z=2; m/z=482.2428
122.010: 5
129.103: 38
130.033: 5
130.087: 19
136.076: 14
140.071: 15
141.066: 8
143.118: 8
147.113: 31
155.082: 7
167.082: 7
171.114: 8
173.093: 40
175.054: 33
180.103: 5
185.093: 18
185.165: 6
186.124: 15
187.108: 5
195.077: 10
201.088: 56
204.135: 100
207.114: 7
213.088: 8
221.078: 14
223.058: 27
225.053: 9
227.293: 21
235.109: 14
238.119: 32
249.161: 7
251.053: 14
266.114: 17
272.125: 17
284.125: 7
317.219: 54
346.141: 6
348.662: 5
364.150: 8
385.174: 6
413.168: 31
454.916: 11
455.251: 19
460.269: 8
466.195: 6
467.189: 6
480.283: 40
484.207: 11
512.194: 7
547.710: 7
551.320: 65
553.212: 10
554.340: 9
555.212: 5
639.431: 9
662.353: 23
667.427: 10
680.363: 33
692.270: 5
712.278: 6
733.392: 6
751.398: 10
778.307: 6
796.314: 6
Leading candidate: [Glu->pyro-Glu]-ETAEAYLGK, probability 75%
Annotated peaks:
122.010: 5 [?]
129.103: 38 [y1-H2O]
130.033: 5 [?]
130.087: 19 [y1-NH3]
136.076: 14 [Y immonium]
140.071: 15 [?]
141.066: 8 [?]
143.118: 8 [internal LG-CO]
147.113: 31 [y1]
155.082: 7 [internal TA-H2O]
167.082: 7 [?]
171.114: 8 [internal LG]
173.093: 40 [internal TA]
175.054: 33 [?]
180.103: 5 [?]
185.093: 18 [a2]
185.165: 6 [?]
186.124: 15 [y2-H2O]
187.108: 5 [y2-NH3]
195.077: 10 [b2-H2O]
201.088: 56 [internal AE]
204.135: 100 [y2]
207.114: 7 [internal AY-CO]
213.088: 8 [b2]
221.078: 14 [?]
223.058: 27 [?]
225.053: 9 [?]
227.293: 21 [?]
235.109: 14 [internal AY]
238.119: 32 [?]
249.161: 7 [?]
251.053: 14 [?]
266.114: 17 [b3-H2O]
272.125: 17 [internal AEA]
284.125: 7 [b3]
317.219: 54 [y3]
346.141: 6 [internal EAY-H2O]
348.662: 5 [?]
364.150: 8 [internal EAY]
385.174: 6 [a4]
413.168: 31 [b4]
454.916: 11 [?]
455.251: 19 [?]
460.269: 8 [?]
466.195: 6 [b5-H2O]
467.189: 6 [?]
480.283: 40 [y4]
484.207: 11 [b5]
512.194: 7 [?]
547.710: 7 [?]
551.320: 65 [y5]
553.212: 10 [?]
554.340: 9 [?]
555.212: 5 [?]
639.431: 9 [?]
662.353: 23 [y6-H2O]
667.427: 10 [?]
680.363: 33 [y6]
692.270: 5 [?]
712.278: 6 [?]
733.392: 6 [y7-H2O]
751.398: 10 [y7]
778.307: 6 [?]
796.314: 6 [?]

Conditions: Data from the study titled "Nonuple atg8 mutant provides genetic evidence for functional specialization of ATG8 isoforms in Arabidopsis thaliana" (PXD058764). The origin of the sample is Arabidopsis thaliana. Experimental condition: strain: Col-0; material: seedlings, 7-day-old; extract: streptavidin pull-down of biotinylated proteins, on-bead trypsin digest. Enzyme used for proteolysis: trypsin. Tandem mass spectra were obtained on Orbitrap Exploris 480 by means of HCD fragmentation.